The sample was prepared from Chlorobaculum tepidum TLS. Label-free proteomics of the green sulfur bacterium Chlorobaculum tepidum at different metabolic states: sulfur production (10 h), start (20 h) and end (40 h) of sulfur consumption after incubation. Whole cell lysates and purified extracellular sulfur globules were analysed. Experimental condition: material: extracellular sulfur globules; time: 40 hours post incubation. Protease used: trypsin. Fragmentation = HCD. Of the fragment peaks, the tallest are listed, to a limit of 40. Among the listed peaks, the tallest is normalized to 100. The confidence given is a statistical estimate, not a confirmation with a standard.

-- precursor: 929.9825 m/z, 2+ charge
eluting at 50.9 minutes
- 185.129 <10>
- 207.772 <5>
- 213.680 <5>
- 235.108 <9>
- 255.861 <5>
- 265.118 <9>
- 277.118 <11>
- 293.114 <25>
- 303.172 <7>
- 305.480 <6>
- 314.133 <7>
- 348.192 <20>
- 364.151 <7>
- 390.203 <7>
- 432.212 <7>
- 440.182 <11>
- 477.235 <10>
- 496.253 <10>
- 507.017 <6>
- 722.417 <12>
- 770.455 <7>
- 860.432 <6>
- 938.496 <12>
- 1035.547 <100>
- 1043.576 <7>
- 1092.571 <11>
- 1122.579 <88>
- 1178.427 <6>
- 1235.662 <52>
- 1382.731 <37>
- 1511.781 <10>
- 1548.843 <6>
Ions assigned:
| m/z | ion |
|---|---|
| 185.129 | b2 |
| 235.108 | int AY |
| 265.118 | int YE-CO |
| 277.118 | int EF |
| 293.114 | int YE |
| 314.133 | int PSE |
| 348.192 | b3 |
| 364.151 | int AYE |
| 390.203 | int EFL |
| 440.182 | int YEF |
| 477.235 | b4 |
| 496.253 | y4 |
| 722.417 | y6 |
| 938.496 | y8 |
| 1035.547 | y9 |
| 1122.579 | y10 |
| 1235.662 | y11 |
| 1382.731 | y12 |
| 1511.781 | y13 |
Best match: LAYEFLSPSEIISYAR (confidence 0.99)
Modifications: none
Chemical formula: C87H131N19O26
Matched intensity: 84%
Cleavages seen: 9 of 15
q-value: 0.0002
Source protein: Penicillin-binding protein 1 (ponA, Q8KFZ4)
Residues whose order the peaks leave open: L1-A2, S9-E10, S13-R16